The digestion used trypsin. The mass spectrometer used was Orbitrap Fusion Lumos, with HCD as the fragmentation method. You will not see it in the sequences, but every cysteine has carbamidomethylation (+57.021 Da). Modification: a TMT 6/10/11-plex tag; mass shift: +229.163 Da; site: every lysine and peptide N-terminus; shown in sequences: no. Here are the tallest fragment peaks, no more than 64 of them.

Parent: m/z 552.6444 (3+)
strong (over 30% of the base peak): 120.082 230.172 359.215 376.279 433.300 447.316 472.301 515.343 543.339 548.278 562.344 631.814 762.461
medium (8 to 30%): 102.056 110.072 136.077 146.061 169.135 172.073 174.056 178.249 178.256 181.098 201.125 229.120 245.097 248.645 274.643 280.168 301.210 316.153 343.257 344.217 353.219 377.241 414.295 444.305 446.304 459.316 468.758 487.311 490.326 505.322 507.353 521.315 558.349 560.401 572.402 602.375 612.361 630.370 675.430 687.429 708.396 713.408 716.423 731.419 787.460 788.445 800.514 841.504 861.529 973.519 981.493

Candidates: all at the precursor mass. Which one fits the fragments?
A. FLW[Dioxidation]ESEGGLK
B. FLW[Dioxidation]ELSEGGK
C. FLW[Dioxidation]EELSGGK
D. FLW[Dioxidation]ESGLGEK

Option D: FLW[Dioxidation]ESGLGEK. Ion types: b and y; matched: 4 for A, 5 for B, 5 for C and 8 for D.

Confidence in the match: strong, 90%
Assigned peaks: 102.056 imm(E) | 120.082 imm(F) | 230.172 cleaved tag | 376.279 y1 | 377.241 b1 | 487.311 y2-H2O | 490.326 b2 | 505.322 y2 | 562.344 y3 | 675.430 y4 | 708.396 b3 | 981.493 b6